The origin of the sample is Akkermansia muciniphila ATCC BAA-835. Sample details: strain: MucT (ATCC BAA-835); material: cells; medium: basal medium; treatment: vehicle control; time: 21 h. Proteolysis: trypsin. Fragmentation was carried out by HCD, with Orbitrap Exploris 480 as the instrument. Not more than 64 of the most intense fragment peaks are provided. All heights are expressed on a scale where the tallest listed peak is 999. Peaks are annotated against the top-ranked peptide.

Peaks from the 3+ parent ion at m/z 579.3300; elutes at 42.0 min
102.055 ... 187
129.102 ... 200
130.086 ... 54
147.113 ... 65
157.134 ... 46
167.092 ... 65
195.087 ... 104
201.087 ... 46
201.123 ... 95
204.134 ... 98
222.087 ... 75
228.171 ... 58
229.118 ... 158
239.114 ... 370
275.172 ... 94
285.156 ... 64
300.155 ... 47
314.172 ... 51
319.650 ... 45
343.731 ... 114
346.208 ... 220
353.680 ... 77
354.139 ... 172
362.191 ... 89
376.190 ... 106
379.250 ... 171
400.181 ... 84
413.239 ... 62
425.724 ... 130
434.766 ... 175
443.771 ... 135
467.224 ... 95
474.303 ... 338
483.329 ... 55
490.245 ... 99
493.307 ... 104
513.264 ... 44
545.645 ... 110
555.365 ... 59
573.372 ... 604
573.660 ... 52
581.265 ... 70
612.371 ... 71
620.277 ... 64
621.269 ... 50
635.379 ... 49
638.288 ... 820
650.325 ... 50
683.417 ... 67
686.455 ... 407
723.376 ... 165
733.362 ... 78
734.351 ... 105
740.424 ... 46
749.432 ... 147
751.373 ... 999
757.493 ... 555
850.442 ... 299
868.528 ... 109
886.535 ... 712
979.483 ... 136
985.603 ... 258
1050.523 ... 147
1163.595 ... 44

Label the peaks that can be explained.
147.11 -> y1 +K | 204.13 -> y2 +G | 275.17 -> y3 +A | 346.21 -> y4 +A | 474.30 -> y5 +K | 573.37 -> y6 +V | 686.46 -> y7 +I | 343.73 -> y7 2+ | 757.49 -> y8 +A | 379.25 -> y8 2+ | 886.54 -> y9 +E | 443.77 -> y9 2+ | 985.60 -> y10 +V | 493.31 -> y10 2+ | 635.38 -> y13 2+ +NGL | 749.43 -> y15 2+ +DI | 545.65 -> y16 3+ +H | 239.11 -> b2 +TH | 354.14 -> b3 +D | 467.22 -> b4 +I | 581.27 -> b5 +N | 638.29 -> b6 +G | 319.65 -> b6 2+ | 751.37 -> b7 +L | 376.19 -> b7 2+ | 850.44 -> b8 +V | 425.72 -> b8 2+ | 979.48 -> b9 +E | 490.25 -> b9 2+ | 1050.52 -> b10 +A | 1163.60 -> b11 +I | 129.10 -> y1-H2O | 130.09 -> y1-NH3 | 868.53 -> y9-H2O | 434.77 -> y9-H2O 2+ | 740.42 -> y15-H2O 2+ | 620.28 -> b6-H2O | 733.36 -> b7-H2O | 734.35 -> b7-NH3 | 723.38 -> a7 | 201.09 -> internal-EA | 201.12 -> internal-DI-CO | 228.17 -> internal-VK | 229.12 -> internal-DI | 285.16 -> internal-ING | 300.16 -> internal-VEA | 314.17 -> internal-EAI | 400.18 -> internal-DING | 413.24 -> internal-LVEA | 102.06 -> imm(E)

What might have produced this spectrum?
1) THDINGLVEAIVKAAGK (confidence 99%)